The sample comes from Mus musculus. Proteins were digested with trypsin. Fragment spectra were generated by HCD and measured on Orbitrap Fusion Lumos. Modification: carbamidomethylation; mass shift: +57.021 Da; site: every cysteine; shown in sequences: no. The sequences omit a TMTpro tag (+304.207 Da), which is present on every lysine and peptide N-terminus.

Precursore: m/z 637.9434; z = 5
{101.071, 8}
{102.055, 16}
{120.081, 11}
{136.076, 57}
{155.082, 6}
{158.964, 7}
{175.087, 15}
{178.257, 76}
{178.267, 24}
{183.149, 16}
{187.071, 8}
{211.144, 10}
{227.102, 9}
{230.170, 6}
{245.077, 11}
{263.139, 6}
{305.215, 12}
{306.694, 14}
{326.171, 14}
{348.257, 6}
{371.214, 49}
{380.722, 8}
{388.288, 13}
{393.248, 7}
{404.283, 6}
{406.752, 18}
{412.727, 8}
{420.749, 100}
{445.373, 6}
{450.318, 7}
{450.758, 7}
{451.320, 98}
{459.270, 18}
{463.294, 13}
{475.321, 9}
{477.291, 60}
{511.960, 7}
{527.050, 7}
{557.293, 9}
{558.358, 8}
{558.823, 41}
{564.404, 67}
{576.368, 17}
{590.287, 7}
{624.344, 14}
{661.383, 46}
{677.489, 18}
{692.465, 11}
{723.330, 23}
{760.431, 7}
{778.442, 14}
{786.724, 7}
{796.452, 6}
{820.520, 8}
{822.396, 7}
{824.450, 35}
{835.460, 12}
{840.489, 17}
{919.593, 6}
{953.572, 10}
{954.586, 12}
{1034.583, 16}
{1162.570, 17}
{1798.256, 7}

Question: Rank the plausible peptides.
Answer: HGLEVIYMIEPIDEYCVQQLK
Probability: 99%

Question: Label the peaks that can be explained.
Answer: 101.071 -> immonium Q, 102.055 -> immonium E, 136.076 -> immonium Y, 183.149 -> internal-PI-CO, 211.144 -> internal-PI, 227.102 -> internal-EP, 245.077 -> internal-DE, 305.215 -> intact tag, 306.694 -> b3 2+, 326.171 -> internal-PID, 371.214 -> b4 2+, 420.749 -> b5 2+, 451.320 -> y1, 477.291 -> b6 2+, 558.823 -> b7 2+, 564.404 -> y2, 624.344 -> b8 2+, 692.465 -> y3, 820.520 -> y4, 840.489 -> b5, 919.593 -> y5, 953.572 -> b6

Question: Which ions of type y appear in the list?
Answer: y1, y2, y3, y4 and y5.

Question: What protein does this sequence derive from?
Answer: Heat shock protein HSP 90-alpha (Hsp90aa1, P07901), residues 515 to 535.

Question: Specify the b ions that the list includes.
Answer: b3, b4, b5, b6, b7 and b8.

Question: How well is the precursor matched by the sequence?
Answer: The error is +0.3 ppm relative to the theoretical m/z of 637.9432.